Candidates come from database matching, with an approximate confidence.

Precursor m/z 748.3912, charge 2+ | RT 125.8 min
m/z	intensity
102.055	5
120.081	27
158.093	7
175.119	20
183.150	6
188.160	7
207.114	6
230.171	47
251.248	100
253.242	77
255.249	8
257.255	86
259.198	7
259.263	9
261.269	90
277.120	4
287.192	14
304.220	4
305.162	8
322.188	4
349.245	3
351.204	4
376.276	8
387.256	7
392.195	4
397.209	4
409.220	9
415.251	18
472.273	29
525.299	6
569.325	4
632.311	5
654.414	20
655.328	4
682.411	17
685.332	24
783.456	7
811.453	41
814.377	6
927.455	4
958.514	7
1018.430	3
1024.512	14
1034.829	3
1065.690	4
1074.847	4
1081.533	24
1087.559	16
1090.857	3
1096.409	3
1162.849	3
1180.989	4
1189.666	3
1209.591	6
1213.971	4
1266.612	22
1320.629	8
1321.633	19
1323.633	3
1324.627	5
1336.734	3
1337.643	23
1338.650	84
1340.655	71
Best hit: (+229.16)-GQGPIEFESFR, probability 99%
Modifications: a TMT 6/10/11-plex tag on the N-terminus
Molecular formula: C65[13C]4H103N16[15N]O20
Calculated monoisotopic mass: 1494.7670 Da
Share of listed intensity explained: 36%
Backbone bonds with an ion: 10 of 10
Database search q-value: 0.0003
Taxon: Mytilus galloprovincialis
Marked peaks: imm(E) 102.055 | imm(F) 120.081 | y1-NH3 158.093 | y1 175.119 | intact tag 230.171 | a1 259.198 | b1 287.192 | y2-NH3 305.162 | y2 322.188 | a2 387.256 | y3-NH3 392.195 | internal GPIE 397.209 | y3 409.220 | b2 415.251 | b3 472.273 | b4 569.325 | a5 654.414 | b5 682.411 | y5 685.332 | a6 783.456 | b6 811.453 | y6 814.377 | y7 927.455 | b7 958.514 | y8 1024.512 | y9 1081.533 | b8 1087.559 | y10 1209.591

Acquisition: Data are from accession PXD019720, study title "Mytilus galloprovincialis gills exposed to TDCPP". Sample from Mytilus galloprovincialis. Conditions of this sample: run type: fraction series; material: gills; mixed conditions: control, solvent control (acetone) and TDCPP 10 µg/L at 7 and 28 days; extract: high pH reversed-phase peptide fraction; fraction: fraction 4. Protease: trypsin. The mass spectrometer used for acquisition was LTQ Orbitrap Elite.